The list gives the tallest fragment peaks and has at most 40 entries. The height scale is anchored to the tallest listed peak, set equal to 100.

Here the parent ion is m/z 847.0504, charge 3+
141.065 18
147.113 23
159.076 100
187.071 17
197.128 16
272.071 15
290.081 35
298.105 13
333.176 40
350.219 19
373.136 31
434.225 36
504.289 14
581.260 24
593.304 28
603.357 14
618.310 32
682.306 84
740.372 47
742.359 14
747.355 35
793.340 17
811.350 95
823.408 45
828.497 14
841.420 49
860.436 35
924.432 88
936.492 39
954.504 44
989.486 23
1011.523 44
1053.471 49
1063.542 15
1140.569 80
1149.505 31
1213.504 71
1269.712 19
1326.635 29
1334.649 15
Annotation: 147.113: y1; 333.176: y3; 434.225: y4; 581.260: y5; 682.306: y6; 811.350: y7; 924.432: y8; 1053.471: y9; 1213.504: y10; 350.219: b3; 593.304: b5; 740.372: b6; 841.420: b7; 954.504: b8; 1011.523: b9; 1140.569: b10; 1326.635: b11; 618.310: y6-CH4SO; 747.355: y7-CH4SO; 793.340: y7-H2O; 860.436: y8-CH4SO; 1149.505: y10-CH4SO; 823.408: b7-H2O; 936.492: b8-H2O; 141.065: internal-TG-H2O; 159.076: internal-TG; 187.071: internal-GE; 272.071: internal-C[Carbamidomethyl]E-H2O; 290.081: internal-C[Carbamidomethyl]E; 373.136: internal-GEE[Carbamidomethyl]
Likeliest peptide: VIHNEFTLGEE[Carbamidomethyl]C[Carbamidomethyl]ELETM[Oxidation]TGEK - 85%
Calculated mass: 2538.1254 Da | Error: +1.6 ppm | Intensity explained: 89% | Protein match: Fatty acid-binding protein, liver (Fabp1, P02692) | Location: 58-78 | Species: Rattus norvegicus | Neutral mass: 2538.129 Da

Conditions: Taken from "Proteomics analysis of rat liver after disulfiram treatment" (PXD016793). The sample was prepared from Rattus norvegicus. The study asks how long-term dietary disulfiram changes the liver proteome in relation to its anti-obesity effects. Male Sprague-Dawley rats were fed standard diet alone or supplemented with a low or high dose of disulfiram for 12 weeks (8 per group). Livers were analysed by label-free proteomics. Recorded for this sample: strain: Sprague-Dawley; material: liver; treatment: none (standard diet alone); dose: 0 mg/kg body weight; medium: standard diet; time: 12 weeks. Enzyme: trypsin. Fragmentation was carried out by HCD, with Q Exactive as the instrument.